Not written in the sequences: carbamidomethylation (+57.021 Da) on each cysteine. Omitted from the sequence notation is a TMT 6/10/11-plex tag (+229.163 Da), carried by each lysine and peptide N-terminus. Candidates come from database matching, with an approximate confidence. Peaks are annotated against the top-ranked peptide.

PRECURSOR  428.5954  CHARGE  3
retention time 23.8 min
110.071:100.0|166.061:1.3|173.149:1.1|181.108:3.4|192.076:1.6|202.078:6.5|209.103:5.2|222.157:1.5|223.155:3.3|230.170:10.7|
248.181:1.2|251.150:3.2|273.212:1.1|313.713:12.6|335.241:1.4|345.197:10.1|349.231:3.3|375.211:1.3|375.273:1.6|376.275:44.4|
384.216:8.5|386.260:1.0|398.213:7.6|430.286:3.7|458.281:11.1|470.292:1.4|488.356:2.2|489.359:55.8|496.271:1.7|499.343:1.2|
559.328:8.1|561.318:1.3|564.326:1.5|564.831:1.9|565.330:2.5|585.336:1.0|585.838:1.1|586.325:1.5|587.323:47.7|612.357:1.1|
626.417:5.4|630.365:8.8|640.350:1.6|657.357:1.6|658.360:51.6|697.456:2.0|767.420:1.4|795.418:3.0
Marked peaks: 110.071 (immonium H), 181.108 (int(AH-CO)), 209.103 (int(AH)), 223.155 (int(HL-CO)), 230.170 (cleaved tag), 251.150 (int(HL)), 313.713 (y3++), 345.197 (b1), 349.231 (y4++), 376.275 (y1), 398.213 (b5++), 430.286 (a2), 458.281 (b2), 470.292 (y6++), 489.359 (y2), 559.328 (a3), 587.323 (b3), 626.417 (y3), 630.365 (a4), 640.350 (b4-H2O), 658.360 (b4), 697.456 (y4), 767.420 (a5), 795.418 (b5)
ID: DLEAHLK
Confidence in the match: 99%
Alternatives: none found
PTMs: only the fixed ones
Formula: C52[13C]8H100N12[15N]2O16
Mass error: -0.6 ppm
Cleavages seen: 6 of 6
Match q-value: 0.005
Neutral mass: 1282.764 Da
Stretches of unproven order: none

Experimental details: organism=Chryseobacterium sp. P567. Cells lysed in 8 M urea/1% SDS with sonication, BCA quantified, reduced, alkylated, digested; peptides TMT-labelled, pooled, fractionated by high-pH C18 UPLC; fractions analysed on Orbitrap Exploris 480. Sample conditions: strain: WX1; material: cells; time: 24 h; medium: doxycycline degradation medium. The sample was digested using trypsin. Acquisition: HCD on Orbitrap Exploris 480.